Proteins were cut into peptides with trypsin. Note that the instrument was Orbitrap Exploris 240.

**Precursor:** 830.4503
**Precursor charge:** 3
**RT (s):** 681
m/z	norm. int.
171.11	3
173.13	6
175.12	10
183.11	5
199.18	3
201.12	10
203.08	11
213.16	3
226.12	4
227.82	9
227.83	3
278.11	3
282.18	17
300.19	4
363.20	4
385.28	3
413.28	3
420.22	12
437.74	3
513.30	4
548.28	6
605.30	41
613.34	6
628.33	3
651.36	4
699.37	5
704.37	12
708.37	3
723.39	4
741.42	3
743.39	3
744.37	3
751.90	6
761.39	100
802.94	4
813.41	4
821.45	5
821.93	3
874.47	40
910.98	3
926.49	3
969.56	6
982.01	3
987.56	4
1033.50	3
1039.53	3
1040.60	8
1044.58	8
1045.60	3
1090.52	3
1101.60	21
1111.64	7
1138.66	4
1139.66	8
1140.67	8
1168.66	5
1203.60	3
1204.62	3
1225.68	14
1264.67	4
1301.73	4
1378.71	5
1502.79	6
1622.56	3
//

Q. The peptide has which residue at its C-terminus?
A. Arginine (R)

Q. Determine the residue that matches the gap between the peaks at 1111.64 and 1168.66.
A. The match is glycine (G): gap 57.02, residue mass 57.02.

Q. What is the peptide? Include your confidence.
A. VTVLGEKELAAGGYGGLIGVGQGSTR (firm)

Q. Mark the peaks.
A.
  171.11 int LG
  173.13 a2
  175.12 y1
  183.11 b2-H2O
  201.12 b2
  213.16 int VL
  278.11 int GGY
  282.18 b3-H2O
  300.19 b3
  363.20 y3
  385.28 a4
  413.28 b4
  420.22 y4
  437.74 y9++
  548.28 y5
  605.30 y6
  613.34 b13++
  704.37 y7
  723.39 b15++
  743.39 y8-H2O
  744.37 y8-NH3
  751.90 b16++
  761.39 y8
  874.47 y9
  969.56 b9
  987.56 y10
  1040.60 b10
  1044.58 y11
  1101.60 y12
  1111.64 b11
  1140.67 a12
  1168.66 b12
  1225.68 b13
  1264.67 y13
  1378.71 y15
  1502.79 b16

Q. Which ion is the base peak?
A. The peak at m/z 761.39 comes from y8, that is, the last 8 residues (GVGQGSTR), charge 1+.

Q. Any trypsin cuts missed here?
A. The sequence shows 1: after K7.